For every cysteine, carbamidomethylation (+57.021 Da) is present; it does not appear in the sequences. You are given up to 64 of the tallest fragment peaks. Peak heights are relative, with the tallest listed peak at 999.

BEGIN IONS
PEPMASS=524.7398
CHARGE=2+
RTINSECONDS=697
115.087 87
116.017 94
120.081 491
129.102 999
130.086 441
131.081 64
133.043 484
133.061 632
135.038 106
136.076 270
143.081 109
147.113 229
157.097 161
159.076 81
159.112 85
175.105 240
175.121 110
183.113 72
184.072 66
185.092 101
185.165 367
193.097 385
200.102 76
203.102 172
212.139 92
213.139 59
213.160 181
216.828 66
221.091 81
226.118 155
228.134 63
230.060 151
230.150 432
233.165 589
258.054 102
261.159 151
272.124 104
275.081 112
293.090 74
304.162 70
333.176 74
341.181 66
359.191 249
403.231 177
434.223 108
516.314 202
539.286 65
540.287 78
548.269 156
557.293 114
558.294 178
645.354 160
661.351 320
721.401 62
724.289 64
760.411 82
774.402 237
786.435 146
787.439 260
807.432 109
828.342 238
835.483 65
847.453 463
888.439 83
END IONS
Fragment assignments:
a1: 133.043
y1: 175.121
b2-NH3: 258.054
b2: 275.081
y2: 304.162
y3: 403.231
y4: 516.314
y5: 645.354
y6: 774.402
y7: 888.439
Suggested sequence: CNEELVER (90%)
Modifications: only the fixed ones | Monoisotopic mass: 1047.4655 Da | Precursor mass error: -0.4 ppm | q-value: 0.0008 | Source protein: Uncharacterized protein (H312_02411, A0A059EZ44) | Position in protein: 162-169 | Protein's organism: Anncaliia algerae | Residues whose order the peaks leave open: none

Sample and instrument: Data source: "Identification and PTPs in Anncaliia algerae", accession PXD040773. Source species: Anncaliia algerae. Recorded for this sample: material: purified polar tubes from germinated spores; extract: total extract: 2.5% SDS with 100 mM DTT. Protease used: trypsin. The measurements used Q Exactive HF as the mass spectrometer and HCD for fragmentation.